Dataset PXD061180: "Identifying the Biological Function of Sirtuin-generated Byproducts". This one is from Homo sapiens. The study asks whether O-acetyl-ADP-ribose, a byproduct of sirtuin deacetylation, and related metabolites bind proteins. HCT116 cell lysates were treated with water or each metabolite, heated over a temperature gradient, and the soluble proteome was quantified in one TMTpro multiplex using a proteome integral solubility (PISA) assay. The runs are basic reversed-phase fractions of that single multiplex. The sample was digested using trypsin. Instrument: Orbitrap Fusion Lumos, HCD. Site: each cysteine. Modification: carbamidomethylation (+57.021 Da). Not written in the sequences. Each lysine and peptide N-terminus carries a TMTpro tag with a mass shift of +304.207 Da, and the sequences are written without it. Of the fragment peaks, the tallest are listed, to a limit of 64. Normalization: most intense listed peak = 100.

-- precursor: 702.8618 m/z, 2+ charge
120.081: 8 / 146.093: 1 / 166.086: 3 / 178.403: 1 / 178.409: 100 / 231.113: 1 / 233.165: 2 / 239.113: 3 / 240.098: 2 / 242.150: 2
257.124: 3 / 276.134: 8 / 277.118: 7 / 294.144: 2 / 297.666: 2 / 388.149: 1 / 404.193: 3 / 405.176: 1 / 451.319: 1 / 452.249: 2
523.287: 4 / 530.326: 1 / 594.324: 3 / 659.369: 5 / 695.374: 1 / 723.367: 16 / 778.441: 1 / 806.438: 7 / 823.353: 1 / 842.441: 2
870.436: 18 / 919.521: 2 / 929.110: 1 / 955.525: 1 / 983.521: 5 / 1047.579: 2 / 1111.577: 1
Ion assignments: y1 (166.09), y2 (294.14), b1 (452.25), b2 (523.29), b3 (594.32), b4 (723.37), b5 (870.44), b6 (983.52), b7 (1111.58), y2-H2O (276.13), y2-NH3 (277.12), y3-H2O (404.19), y3-NH3 (405.18), b3-CH4SO (530.33), b4-CH4SO (659.37), b5-CH4SO (806.44), b6-CH4SO (919.52), b7-CH4SO (1047.58), a4 (695.37), a5 (842.44), a6 (955.53), imm. F (120.08)
Possible sequences: {"M[+15.9949]AAEFIQQF": 0.99}
Modifications: oxidation on M1; Molecular formula: C58[13C]7H98N12[15N]2O18S; Theoretical neutral mass: 1403.7080 Da; Error: +0.8 ppm; Matched intensity: 45%; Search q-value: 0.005; Protein match: Vesicle-fusing ATPase (NSF, P46459); Protein positions: 117-125; Taxon: Homo sapiens; Observed mass: 1403.709 Da; Peptide ends: one end was not made by the enzyme; Stretches of unproven order: none